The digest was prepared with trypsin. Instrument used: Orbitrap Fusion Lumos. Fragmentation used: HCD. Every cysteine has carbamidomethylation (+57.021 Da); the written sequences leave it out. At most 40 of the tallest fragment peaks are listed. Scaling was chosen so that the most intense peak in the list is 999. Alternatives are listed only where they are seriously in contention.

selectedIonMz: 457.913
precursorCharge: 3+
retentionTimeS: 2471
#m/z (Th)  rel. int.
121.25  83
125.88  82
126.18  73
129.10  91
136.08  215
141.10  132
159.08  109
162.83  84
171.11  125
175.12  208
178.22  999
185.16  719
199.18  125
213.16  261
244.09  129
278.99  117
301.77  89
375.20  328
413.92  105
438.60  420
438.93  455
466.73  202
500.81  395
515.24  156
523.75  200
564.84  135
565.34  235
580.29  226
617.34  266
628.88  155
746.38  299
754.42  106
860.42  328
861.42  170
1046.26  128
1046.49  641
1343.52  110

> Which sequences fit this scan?
VLIGENEK[GG]AER (99%)

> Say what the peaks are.
171.11: int(IG), 175.12: y1+, 185.16: a2+, 213.16: b2+, 244.09: int(EN), 375.20: y3+, 515.24: y8-NH3++, 580.29: y9++, 617.34: y4+, 746.38: y5+, 860.42: y6+, 1046.49: y8+